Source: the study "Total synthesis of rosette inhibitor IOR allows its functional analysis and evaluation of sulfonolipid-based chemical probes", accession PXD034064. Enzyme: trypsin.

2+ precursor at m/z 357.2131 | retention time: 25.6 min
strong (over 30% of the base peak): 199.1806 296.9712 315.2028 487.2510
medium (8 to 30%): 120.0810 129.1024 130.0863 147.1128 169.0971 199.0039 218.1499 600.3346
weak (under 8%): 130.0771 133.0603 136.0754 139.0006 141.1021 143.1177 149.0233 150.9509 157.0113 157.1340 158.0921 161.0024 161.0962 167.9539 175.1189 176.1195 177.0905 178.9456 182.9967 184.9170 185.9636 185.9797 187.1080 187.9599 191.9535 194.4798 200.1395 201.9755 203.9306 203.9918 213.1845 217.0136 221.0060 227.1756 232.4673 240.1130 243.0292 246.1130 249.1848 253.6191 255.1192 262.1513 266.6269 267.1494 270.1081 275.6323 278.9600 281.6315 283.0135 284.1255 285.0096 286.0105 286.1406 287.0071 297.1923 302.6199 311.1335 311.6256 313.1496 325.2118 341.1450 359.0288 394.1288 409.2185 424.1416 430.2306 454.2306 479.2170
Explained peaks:
129.1024 → y1-H2O
130.0863 → y1-NH3
141.1021 → internal-PA-CO
147.1128 → y1
169.0971 → internal-PA
199.1806 → a2
200.1395 → y2-H2O
218.1499 → y2
227.1756 → b2
270.1081 → internal-GDP
284.1255 → internal-DPA
286.1406 → internal-IGD
297.1923 → y3-H2O
315.2028 → y3
341.1450 → internal-GDPA
430.2306 → y4
487.2510 → y5
600.3346 → y6
Best match: LIGDPAK - 99%
Modifications: none; Formula: C32H56N8O10; Monoisotopic mass: 712.4119 Da; Mass error: -0.4 ppm; Intensity explained: 57%; Backbone bonds with an ion: 6 of 6; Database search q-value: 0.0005; Order not shown by the fragments: none